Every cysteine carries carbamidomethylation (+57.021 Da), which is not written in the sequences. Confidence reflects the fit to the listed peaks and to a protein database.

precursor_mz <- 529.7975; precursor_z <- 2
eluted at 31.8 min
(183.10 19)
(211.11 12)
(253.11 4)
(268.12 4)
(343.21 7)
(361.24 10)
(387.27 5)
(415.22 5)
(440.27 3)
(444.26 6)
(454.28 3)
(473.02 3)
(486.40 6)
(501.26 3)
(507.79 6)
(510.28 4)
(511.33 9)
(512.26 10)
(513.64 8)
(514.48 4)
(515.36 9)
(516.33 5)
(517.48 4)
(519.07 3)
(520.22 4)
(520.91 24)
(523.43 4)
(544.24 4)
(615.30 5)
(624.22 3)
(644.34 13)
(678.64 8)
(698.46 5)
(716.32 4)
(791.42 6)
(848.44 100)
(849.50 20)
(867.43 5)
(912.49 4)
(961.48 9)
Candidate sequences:
* PIGFEATPVK [high]
Modified residues: none
Elemental formula: C50H79N11O14
Calculated monoisotopic mass: 1057.5808 Da
Mass error: -0.3 ppm
Backbone bonds with an ion: 8 of 9
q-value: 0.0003
Measured neutral mass: 1057.580 Da
Peaks accounted for:
(183.10 19) (a2)
(211.11 12) (b2)
(253.11 4) (unassigned)
(268.12 4) (b3)
(343.21 7) (y3)
(361.24 10) (unassigned)
(387.27 5) (a4)
(415.22 5) (b4)
(440.27 3) (unassigned)
(444.26 6) (y4)
(454.28 3) (unassigned)
(473.02 3) (unassigned)
(486.40 6) (unassigned)
(501.26 3) (unassigned)
(507.79 6) (unassigned)
(510.28 4) (unassigned)
(511.33 9) (unassigned)
(512.26 10) (unassigned)
(513.64 8) (unassigned)
(514.48 4) (unassigned)
(515.36 9) (y5)
(516.33 5) (unassigned)
(517.48 4) (unassigned)
(519.07 3) (unassigned)
(520.22 4) (unassigned)
(520.91 24) (p-H2O^2)
(523.43 4) (unassigned)
(544.24 4) (b5)
(615.30 5) (b6)
(624.22 3) (unassigned)
(644.34 13) (y6)
(678.64 8) (unassigned)
(698.46 5) (b7-H2O)
(716.32 4) (b7)
(791.42 6) (y7)
(848.44 100) (y8)
(849.50 20) (y8 M+1)
(867.43 5) (unassigned)
(912.49 4) (b9)
(961.48 9) (y9)

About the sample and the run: Experimental condition: run type: standard; material: synthetic tryptic peptide pool. Instrument: Orbitrap Fusion ETD; fragmentation: CID. Expect fragment mass errors of up to 0.5 m/z. Sample: chemically synthesised peptides.